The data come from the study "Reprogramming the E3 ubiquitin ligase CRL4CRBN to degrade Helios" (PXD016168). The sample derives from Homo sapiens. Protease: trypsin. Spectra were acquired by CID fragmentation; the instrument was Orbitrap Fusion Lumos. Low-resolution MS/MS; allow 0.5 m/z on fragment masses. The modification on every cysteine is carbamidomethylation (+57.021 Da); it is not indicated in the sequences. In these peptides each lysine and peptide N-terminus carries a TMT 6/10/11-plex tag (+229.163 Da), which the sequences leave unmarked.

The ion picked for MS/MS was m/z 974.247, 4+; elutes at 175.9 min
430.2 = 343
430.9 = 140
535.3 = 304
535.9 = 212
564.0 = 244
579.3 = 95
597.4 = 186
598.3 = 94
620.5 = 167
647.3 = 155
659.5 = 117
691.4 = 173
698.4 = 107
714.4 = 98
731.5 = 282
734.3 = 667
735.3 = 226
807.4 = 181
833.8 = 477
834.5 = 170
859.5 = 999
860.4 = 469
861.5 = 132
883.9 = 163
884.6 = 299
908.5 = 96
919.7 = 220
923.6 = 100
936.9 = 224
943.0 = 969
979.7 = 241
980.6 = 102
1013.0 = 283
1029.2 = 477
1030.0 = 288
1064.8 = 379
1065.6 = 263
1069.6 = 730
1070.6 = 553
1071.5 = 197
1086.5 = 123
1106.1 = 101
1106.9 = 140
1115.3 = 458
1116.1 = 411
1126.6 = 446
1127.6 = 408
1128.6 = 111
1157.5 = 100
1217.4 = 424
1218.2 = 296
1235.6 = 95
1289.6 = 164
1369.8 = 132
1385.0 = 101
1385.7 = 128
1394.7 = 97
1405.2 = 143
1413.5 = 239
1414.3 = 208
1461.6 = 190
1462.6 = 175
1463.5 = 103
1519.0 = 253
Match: CGEASPPSAACGSPASQLVATPSLELGPIPAGEEK
Estimated probability: 0.90
Modifications: only the fixed ones | Molecular formula: C161[13C]8H275N41[15N]2O57S2 | Calculated mass: 3892.9593 Da | Bonds covered: 14 of 34 | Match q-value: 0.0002 | Protein match: Microtubule-associated protein 1S (MAP1S, Q66K74)
Peak annotations:
859.5  y(6)
1069.6  y(8)
734.3  b(5)
1070.6  y(8) isotope
833.8  y(14)^2
1029.2  b(19)^2
860.4  y(6) isotope
1115.3  b(21)^2
1126.6  y(9)
1217.4  y(22)^2
1064.8  b(20)^2
430.2  y(6)^2
535.3  y(8)^2
564.0  y(9)^2
979.7  b(18)^2
1413.5  b(27)^2
735.3  b(5) isotope
919.7  y(16)^2
1461.6  b(13)
1462.6  b(13) isotope
691.4  y(4)
620.5  y(10)^2
1289.6  y(24)^2 or a(11)
647.3  b(4)
1405.2  y(26)^2
1086.5  b(9)
1385.0  b(26)^2
1106.1  b(21)-18^2
1157.5  b(10)